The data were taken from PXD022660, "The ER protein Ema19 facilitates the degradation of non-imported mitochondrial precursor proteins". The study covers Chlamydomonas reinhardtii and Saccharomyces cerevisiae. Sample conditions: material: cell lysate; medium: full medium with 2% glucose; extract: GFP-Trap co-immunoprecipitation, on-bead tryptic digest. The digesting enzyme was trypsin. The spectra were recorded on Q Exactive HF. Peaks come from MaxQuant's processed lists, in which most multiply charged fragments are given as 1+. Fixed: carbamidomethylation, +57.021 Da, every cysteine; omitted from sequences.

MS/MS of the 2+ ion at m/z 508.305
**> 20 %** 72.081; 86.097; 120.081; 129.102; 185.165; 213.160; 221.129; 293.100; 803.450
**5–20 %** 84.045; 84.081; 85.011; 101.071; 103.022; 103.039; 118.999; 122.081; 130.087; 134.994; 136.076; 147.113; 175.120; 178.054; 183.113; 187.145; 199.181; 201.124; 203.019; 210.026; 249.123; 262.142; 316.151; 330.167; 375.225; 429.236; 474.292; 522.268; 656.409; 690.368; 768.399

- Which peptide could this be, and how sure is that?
  VLLSEVIDK, 99%

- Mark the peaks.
  147.113 → y1
262.142 → y2
375.225 → y3
474.292 → y4
690.368 → y6
803.450 → y7
213.160 → b2
129.102 → y1-H2O
130.087 → y1-NH3
185.165 → a2
183.113 → int. LS-H2O
201.124 → int. LS
316.151 → int. SEV
330.167 → int. LSE
429.236 → int. LSEV
72.081 → V immonium
84.045 → E-H2O immonium
84.081 → K-NH3 immonium
86.097 → L/I immonium

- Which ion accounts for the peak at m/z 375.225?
  m/z 375.225, ion y3, the last 3 residues (IDK), charge 1+.

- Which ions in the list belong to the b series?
  b2.